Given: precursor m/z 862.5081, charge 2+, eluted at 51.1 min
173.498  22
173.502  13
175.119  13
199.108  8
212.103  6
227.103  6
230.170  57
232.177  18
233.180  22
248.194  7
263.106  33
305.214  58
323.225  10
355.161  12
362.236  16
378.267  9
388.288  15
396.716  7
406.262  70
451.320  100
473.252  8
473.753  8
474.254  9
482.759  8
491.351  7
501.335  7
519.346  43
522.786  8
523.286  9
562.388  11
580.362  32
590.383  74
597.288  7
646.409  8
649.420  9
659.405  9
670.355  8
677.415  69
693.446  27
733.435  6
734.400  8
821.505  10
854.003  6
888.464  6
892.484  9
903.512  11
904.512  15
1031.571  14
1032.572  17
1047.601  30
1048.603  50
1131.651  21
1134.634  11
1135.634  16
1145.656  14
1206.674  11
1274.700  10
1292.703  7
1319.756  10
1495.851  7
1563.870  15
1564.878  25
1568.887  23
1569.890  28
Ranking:
1) (+304.21)-TLASPEQLEK(+304.21) | very strong
Formula: C64[13C]14H132N14[15N]4O24 | Precursor mass error: +0.2 ppm | Backbone bonds with an ion: 8 of 9 | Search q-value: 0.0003 | Protein: TSC22 domain family protein 3 (Tsc22d3, Q9EQZ1) | Protein's organism: Rattus norvegicus | Measured neutral mass: 1723.002 Da
Fragment ions:
451.320	y1
590.383	b3
406.262	b1
677.415	b4
305.214	tag ion
519.346	b2
580.362	y2
1047.601	y6
693.446	y3
1032.572	b7 M+1
1031.571	b7
355.161	internal PEQ
903.512	b6
562.388	a3
1134.634	y7
821.505	y4
659.405	b4-H2O
649.420	a4
378.267	a1
199.108	internal PE-CO
501.335	b2-H2O
491.351	a2
597.288	internal PEQLE
227.103	internal PE

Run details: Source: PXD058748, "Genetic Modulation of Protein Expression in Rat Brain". The sample analysed here came from Rattus norvegicus. The sample: material: whole brain. Protease: trypsin. Instrument: Orbitrap Fusion, HCD.